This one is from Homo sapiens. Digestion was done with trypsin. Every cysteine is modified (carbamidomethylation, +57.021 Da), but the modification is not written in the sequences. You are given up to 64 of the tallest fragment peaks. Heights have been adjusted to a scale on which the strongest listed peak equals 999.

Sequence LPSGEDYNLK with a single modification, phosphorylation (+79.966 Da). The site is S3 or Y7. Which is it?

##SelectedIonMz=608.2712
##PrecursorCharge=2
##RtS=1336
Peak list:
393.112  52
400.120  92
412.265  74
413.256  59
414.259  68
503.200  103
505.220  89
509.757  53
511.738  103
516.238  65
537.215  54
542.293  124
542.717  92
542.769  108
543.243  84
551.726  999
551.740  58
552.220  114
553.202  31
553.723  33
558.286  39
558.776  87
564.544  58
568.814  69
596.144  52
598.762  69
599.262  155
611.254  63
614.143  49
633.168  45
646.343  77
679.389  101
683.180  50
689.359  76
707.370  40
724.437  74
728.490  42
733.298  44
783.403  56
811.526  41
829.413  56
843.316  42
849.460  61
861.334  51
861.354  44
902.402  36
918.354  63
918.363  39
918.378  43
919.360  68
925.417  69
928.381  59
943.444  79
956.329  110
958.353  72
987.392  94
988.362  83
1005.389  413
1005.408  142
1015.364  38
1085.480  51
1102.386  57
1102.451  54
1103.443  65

The site that agrees with y6 at 861.334 and y7 at 918.363 is Y7 and not S3. The modified site is Y7, giving LPSGEDY[Phospho]NLK.

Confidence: very strong
Peak identities: 503.200 -> y8^2+, 542.717 -> y9-H2O^2+, 551.726 -> y9^2+, 599.262 -> b6, 843.316 -> y6-H2O, 861.334 -> y6, 918.363 -> y7, 956.329 -> b8, 987.392 -> y8-H2O, 988.362 -> y8-NH3, 1005.389 -> y8, 1102.451 -> y9